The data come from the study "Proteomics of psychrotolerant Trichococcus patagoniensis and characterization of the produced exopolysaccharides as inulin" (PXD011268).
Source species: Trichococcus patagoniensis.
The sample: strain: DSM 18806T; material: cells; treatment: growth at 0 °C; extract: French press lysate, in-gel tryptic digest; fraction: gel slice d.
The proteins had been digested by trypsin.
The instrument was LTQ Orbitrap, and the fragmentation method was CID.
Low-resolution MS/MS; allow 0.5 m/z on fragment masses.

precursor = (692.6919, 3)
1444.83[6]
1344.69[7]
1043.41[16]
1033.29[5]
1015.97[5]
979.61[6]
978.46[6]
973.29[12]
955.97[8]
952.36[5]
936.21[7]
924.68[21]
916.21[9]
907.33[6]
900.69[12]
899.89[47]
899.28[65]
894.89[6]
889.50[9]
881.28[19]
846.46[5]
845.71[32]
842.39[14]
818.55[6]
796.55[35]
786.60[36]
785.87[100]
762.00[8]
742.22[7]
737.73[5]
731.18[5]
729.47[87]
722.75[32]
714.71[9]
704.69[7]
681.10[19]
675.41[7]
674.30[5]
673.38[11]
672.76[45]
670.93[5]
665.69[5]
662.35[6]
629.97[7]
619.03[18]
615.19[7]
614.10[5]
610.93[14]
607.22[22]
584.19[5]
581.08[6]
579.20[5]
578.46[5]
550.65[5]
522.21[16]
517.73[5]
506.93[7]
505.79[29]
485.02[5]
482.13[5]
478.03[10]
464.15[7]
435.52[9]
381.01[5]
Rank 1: MM(ox)NLIIMGLPGAGKGTQAEK
Conf.: likely, 80%
Competing matches: M(ox)MNLIIMGLPGAGKGTQAEK - long shot, 20%
Positional isomers that this scan does not fully resolve.
Species: Trichococcus patagoniensis
Neutral mass: 2075.054 Da
Assignments for the first candidate:
381.01  y7++
478.03  a4+
505.79  b4+
506.93  b4+ 13C
522.21  y11++
607.22  y13++
615.19  y6-H2O+
619.03  b5+
672.76  y14++
722.75  b14++
729.47  y15++
785.87  y16++
842.39  y17++
889.50  y9+
899.28  y18++
973.29  y19++
1033.29  b9+
1043.41  y11+
1344.69  y14+